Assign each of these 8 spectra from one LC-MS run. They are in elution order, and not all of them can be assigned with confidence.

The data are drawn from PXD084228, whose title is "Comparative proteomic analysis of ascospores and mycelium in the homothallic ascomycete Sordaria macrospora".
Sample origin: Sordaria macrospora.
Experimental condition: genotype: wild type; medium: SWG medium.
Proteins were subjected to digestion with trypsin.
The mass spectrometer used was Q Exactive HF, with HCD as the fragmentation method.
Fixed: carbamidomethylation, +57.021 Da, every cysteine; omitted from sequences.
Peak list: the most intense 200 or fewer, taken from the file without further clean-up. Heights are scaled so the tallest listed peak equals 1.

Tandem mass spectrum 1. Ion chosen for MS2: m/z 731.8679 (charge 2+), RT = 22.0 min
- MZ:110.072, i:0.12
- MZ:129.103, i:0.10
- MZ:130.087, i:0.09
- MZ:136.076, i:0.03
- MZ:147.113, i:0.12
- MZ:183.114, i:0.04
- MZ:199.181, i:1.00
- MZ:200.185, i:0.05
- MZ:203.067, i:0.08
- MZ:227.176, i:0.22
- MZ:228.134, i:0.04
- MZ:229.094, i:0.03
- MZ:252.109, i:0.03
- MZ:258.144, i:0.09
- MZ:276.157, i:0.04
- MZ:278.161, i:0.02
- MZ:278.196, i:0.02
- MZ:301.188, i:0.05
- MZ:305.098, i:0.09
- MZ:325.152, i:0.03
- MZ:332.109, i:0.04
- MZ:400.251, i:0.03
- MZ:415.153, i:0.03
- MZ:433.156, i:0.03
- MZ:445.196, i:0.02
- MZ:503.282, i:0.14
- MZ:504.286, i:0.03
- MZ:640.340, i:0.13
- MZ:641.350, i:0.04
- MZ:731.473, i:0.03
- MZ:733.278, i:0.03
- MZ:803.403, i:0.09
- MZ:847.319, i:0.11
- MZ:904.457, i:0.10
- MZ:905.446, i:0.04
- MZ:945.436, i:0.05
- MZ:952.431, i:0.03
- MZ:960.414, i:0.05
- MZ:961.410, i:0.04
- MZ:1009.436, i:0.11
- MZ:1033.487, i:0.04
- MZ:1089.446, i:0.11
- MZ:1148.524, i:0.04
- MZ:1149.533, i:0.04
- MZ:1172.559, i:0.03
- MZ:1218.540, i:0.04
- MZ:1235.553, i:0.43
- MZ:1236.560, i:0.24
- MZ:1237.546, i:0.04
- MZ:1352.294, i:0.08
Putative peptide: LISDETYHNLEK selected as M+1 99%
Formula: C64H100N16O23
Intensity explained: 75%
Backbone bonds with an ion: 9 of 11
Organism: Sordaria macrospora
Stretches of unproven order: N9-L10
Peak labels: 199.18 a(2) | 1235.55 y(10) | 1236.56 y(10) isotope | 227.18 b(2) | 503.28 y(4) | 640.34 y(5) | 147.11 y(1) | 110.07 Imm-H | 129.10 y(1)-H2O | 904.46 y(7) | 258.14 y(2)-H2O | 130.09 y(1)-NH3 | 803.40 y(6) | 203.07 SD internal | 200.19 a(2) isotope | 276.16 y(2) | 1149.53 y(9) isotope | 228.13 NL internal | 1218.54 y(10)-NH3 | 1033.49 y(8) | 332.11 SDE internal | 1148.52 y(9) | 252.11 HN internal | 433.16 SDET internal | 504.29 y(4) isotope | 136.08 Imm-Y | 445.20 ISDE internal

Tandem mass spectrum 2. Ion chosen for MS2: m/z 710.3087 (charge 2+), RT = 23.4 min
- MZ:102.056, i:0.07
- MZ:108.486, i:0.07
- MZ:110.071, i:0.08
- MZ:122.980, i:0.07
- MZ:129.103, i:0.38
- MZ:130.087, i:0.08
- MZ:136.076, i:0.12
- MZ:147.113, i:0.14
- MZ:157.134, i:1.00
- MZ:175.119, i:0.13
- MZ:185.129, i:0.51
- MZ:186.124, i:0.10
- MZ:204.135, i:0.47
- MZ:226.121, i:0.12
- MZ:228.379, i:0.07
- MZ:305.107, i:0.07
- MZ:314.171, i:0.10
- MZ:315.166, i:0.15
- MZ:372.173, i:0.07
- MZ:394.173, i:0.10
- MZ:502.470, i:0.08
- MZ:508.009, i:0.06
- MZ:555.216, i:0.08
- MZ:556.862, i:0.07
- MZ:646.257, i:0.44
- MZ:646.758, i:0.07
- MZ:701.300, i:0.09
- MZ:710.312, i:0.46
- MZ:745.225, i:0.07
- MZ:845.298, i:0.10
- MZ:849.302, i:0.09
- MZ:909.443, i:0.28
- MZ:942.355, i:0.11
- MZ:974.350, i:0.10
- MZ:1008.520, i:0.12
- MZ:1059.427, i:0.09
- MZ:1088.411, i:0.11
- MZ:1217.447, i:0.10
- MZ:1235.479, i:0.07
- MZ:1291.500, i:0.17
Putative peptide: ALEESNYELEGK with a potassium ion in place of a proton (+37.956 Da) (unlocalised) 90%
Organism: Homo sapiens
Peak labels: 157.13 a(2) | 185.13 b(2) | 204.14 y(2) | 129.10 y(1)-H2O | 315.17 y(3)-H2O | 147.11 y(1) | 136.08 Imm-Y | 1088.41 y(9)-H2O | 314.17 b(3) | 974.35 b(8) | 845.30 b(7) | 186.12 y(2)-H2O | 701.30 parent-H2O^2+ | 130.09 y(1)-NH3 | 102.06 Imm-E | 1235.48 y(10) | 372.17 ELE internal

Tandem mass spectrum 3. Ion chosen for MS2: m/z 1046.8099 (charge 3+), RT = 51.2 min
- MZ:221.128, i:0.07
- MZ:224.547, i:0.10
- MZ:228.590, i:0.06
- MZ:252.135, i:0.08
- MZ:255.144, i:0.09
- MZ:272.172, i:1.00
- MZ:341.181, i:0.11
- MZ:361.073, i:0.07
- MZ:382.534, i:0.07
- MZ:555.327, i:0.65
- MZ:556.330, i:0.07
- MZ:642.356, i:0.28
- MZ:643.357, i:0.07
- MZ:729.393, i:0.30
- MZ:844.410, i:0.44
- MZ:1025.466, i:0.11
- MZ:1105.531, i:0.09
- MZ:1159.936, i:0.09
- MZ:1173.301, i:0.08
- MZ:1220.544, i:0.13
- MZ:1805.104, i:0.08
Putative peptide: ATPAPGSGNGSGSGVVDEETFDNFDSSPSVPR selected as M+1 70%; else ATPAPGSGN[+0.9840]GSGSGVVDEETFDNFDSSPSVPR 20%
The 1 Da shift has two readings: isotope or deamidation.
Organism: Sordaria macrospora
Peak labels for the leading candidate: 272.17 y(2) | 555.33 y(5) | 844.41 y(8) | 729.39 y(7) | 642.36 y(6) | 1220.54 y(11) | 341.18 b(4) | 255.14 y(2)-NH3 | 1105.53 y(10) | 252.14 b(3)-H2O | 556.33 y(5) isotope | 643.36 y(6) isotope | 221.13 y(4)-NH3^2+

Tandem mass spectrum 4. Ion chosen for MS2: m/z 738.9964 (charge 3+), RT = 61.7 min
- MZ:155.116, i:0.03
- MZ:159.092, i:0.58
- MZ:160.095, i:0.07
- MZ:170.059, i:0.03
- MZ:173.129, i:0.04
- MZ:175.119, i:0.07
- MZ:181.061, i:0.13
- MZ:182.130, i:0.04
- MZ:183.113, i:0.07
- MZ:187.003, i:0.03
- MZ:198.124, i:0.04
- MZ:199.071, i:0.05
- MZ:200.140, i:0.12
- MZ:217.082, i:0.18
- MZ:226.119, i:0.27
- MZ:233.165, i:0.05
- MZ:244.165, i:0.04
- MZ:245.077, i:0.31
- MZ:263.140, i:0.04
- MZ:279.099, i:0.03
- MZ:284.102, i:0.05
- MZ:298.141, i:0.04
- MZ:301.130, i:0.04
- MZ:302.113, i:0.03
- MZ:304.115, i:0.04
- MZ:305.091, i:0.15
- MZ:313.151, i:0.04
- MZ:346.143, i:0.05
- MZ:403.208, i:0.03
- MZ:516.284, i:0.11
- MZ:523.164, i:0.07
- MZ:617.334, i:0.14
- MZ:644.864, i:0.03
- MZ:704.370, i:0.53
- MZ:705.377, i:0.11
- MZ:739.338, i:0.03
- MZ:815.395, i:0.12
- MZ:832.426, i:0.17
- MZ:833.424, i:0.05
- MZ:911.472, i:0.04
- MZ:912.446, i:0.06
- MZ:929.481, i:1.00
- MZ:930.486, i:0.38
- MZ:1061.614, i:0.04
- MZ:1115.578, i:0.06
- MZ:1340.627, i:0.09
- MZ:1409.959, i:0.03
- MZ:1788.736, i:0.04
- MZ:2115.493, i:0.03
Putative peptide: DEYDWNFESVPQSTLNNR selected as M+1 70%; else DEYDWN[+0.9840]FESVPQSTLNNR 30%
The 1 Da shift has two readings: isotope or deamidation.
Organism: Sordaria macrospora
Peak labels for the leading candidate: 929.48 y(8) | 159.09 Imm-W | 704.37 y(6) | 930.49 y(8) isotope | 245.08 b(2) | 226.12 PQ internal | 217.08 a(2) | 832.43 y(7) | 617.33 y(5) | 815.40 y(7)-NH3 | 705.38 y(6) isotope | 516.28 y(4) | 523.16 b(4) | 175.12 y(1) | 160.10 Imm-W isotope | 1115.58 y(10) | 912.45 y(8)-NH3 | 833.42 y(7) isotope | 198.12 PQ-CO internal | 313.15 PQS internal | 911.47 y(8)-H2O | 301.13 WN internal | 403.21 y(3) | 302.11 DW internal | 279.10 YD internal

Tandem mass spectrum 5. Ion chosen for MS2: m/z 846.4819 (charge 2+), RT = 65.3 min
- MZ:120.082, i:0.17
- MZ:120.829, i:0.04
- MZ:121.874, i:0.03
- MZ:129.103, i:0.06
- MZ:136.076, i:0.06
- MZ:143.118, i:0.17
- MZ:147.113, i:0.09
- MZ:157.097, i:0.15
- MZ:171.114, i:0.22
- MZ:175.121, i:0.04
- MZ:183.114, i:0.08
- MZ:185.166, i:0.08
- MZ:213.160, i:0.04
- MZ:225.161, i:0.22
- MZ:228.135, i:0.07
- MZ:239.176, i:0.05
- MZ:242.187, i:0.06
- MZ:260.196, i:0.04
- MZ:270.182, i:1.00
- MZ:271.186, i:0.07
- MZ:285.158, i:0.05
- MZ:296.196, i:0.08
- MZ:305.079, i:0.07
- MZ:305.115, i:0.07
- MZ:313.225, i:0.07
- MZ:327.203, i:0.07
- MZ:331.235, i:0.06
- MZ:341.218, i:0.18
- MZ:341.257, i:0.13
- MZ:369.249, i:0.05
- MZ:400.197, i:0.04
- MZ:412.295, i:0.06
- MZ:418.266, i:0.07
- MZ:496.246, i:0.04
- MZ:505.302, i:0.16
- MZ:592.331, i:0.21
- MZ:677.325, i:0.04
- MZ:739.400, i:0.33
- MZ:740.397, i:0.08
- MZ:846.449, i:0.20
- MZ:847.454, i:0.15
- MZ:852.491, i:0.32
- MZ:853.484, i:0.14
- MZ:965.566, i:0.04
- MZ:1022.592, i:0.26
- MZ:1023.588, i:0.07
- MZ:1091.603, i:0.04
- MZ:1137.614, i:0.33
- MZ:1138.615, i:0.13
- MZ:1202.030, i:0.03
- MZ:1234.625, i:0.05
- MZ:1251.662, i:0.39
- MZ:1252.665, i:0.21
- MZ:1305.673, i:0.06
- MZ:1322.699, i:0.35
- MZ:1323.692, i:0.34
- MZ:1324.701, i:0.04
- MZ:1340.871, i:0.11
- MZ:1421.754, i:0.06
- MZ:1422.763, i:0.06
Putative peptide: VGIVANN[+0.9840]GILFSSSALK selected as M+1 90%
Formula: C76H127N19O24
Intensity explained: 78%
Backbone bonds with an ion: 15 of 16
Organism: Sordaria macrospora
Stretches of unproven order: V1-G2
Peak labels: 270.18 b(3) | 1251.66 y(12) | 1322.70 y(13) | 1323.69 y(13) isotope | 1137.61 y(11) | 739.40 y(7) | 852.49 y(8) | 1022.59 y(10) | 171.11 GI internal | 1252.67 y(12) isotope | 592.33 y(6) | 341.22 GIVA internal | 120.08 Imm-F | 143.12 GI-CO internal | 505.30 y(5) | 157.10 b(2) | 341.26 a(4) | 1138.62 y(11) isotope | 147.11 y(1) | 185.17 IV-CO internal | 740.40 y(7) isotope | 1023.59 y(10) isotope | 271.19 b(3) isotope | 418.27 y(4) | 313.23 y(3)-H2O | 331.24 y(3) | 1422.76 y(14) isotope | 129.10 a(2) | 1421.75 y(14) | 1305.67 y(13)-NH3 | 242.19 a(3) | 369.25 b(4) | 285.16 VAN internal | 1234.63 y(12)-NH3 | 260.20 y(2) | 965.57 y(9) | 213.16 IV internal | 1324.70 y(13) 2nd isotope

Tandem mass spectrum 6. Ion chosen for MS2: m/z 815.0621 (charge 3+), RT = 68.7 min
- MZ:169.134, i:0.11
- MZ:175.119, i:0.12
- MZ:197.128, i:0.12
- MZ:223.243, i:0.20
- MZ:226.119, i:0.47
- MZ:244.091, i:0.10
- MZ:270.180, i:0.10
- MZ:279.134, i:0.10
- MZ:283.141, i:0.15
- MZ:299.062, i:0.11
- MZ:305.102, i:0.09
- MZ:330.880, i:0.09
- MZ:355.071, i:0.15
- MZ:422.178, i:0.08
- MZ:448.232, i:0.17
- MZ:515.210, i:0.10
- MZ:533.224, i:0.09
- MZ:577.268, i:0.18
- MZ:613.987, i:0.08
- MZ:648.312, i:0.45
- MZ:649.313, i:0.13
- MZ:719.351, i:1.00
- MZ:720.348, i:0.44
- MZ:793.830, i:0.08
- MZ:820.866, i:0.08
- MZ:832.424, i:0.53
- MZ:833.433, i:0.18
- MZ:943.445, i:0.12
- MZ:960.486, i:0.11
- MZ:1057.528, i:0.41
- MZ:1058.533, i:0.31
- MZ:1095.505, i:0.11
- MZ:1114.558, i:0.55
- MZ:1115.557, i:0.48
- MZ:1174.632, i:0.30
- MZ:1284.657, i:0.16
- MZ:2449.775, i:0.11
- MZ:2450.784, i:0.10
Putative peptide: STTNEIFN[+0.9840]SYGIGPQIAAESWR selected as M+1 60%; else STTNEIFNSYGIGPQIAAESWR selected as M+2 30%
The 1 Da shift has two readings: isotope or deamidation.
Organism: Sordaria macrospora
Peak labels for the leading candidate: 719.35 y(6) | 1114.56 y(10) | 832.42 y(7) | 1115.56 y(10) isotope | 226.12 PQ internal | 648.31 y(5) | 1057.53 y(9) | 1058.53 y(9) isotope | 577.27 y(4) | 833.43 y(7) isotope | 448.23 y(3) | 1284.66 y(12) | 283.14 GPQ internal | 649.31 y(5) isotope | 175.12 y(1) | 943.45 y(8)-NH3 | 960.49 y(8) | 244.09 NE internal | 515.21 b(5)-H2O | 533.22 b(5)

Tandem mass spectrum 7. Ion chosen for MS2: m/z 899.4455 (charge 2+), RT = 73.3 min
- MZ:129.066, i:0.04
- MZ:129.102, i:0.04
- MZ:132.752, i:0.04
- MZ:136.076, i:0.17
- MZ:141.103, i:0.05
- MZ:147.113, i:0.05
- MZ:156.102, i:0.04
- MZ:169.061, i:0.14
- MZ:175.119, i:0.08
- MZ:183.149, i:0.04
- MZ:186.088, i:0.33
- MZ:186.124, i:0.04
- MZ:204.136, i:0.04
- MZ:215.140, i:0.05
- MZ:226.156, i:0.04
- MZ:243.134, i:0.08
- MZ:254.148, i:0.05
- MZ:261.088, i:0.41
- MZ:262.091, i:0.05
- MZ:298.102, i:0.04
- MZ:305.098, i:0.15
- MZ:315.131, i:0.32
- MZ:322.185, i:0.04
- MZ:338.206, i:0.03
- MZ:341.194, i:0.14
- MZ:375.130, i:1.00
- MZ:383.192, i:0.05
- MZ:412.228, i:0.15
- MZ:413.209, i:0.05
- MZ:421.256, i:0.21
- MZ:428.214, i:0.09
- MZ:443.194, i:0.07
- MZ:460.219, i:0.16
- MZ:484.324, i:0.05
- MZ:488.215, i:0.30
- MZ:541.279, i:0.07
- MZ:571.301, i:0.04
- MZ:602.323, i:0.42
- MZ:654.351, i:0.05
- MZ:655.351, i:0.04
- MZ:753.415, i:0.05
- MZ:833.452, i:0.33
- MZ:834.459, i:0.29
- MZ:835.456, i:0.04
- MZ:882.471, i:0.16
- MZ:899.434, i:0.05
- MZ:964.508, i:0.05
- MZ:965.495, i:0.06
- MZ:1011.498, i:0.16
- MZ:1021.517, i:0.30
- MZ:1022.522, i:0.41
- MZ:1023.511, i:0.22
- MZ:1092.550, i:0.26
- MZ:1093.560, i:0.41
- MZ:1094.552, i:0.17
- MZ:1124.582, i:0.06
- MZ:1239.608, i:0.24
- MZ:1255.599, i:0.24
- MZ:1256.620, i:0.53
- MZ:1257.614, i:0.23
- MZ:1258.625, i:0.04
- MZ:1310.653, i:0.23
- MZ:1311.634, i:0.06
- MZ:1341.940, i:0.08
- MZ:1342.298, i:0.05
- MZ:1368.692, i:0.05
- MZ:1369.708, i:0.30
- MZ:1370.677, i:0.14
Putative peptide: YN[-17.0265]NIADLEEVLEAHGK 70%
Peak labels: 375.13 b(3) | 261.09 b(2) | 488.22 b(4) | 1239.61 y(11) | 1310.65 y(12) | 136.08 Imm-Y | 882.47 y(8) | 460.22 a(4) | 1011.50 y(9) | 412.23 y(4) | 341.19 y(3) | 541.28 y(5) | 1124.58 y(10) | 654.35 y(6) | 899.43 parent^2+ | 753.42 y(7) | 262.09 b(2) isotope | 147.11 y(1) | 129.10 y(1)-H2O | 186.12 y(2)-H2O | 655.35 y(6) isotope | 204.14 y(2)

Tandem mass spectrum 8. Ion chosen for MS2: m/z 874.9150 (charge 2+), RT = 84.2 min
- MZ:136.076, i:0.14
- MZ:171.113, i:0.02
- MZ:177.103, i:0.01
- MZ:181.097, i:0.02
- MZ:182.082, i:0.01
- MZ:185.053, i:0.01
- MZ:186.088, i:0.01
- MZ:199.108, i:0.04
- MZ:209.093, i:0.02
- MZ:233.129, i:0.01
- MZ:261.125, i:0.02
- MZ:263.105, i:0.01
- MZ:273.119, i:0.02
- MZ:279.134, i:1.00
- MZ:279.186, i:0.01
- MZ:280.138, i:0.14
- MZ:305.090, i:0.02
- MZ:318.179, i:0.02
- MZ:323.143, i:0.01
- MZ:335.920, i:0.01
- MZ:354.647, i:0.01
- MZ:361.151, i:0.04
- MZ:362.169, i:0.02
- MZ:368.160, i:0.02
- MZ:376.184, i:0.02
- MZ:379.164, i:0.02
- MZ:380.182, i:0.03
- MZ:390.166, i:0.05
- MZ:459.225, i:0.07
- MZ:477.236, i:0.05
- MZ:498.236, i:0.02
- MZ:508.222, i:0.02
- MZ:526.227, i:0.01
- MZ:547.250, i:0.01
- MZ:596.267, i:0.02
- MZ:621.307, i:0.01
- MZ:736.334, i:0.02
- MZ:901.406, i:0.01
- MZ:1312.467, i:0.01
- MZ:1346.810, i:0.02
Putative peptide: SAYGFLDFVNASPTPY 90%
Formula: C83H113N17O25
Intensity explained: 87%
Backbone bonds with an ion: 7 of 15
Organism: Sordaria macrospora
Stretches of unproven order: S1-G4, L6-F8, V9-S12
Peak labels: 279.13 y(2) | 136.08 Imm-Y | 280.14 y(2) isotope | 459.23 y(4)-H2O | 477.24 y(4) | 361.15 b(4)-H2O | 199.11 PT internal | 380.18 y(3) | 171.11 PT-CO internal | 498.24 a(5) | 508.22 b(5)-H2O | 379.16 b(4) | 376.18 FLD internal | 362.17 y(3)-H2O | 736.33 b(7)-H2O | 261.13 y(2)-H2O | 273.12 NAS internal | 181.10 PT-H2O internal | 368.16 YGF internal | 526.23 b(5) | 263.11 DF internal | 901.41 b(8) | 186.09 NA internal | 182.08 y(1) | 621.31 b(6)-H2O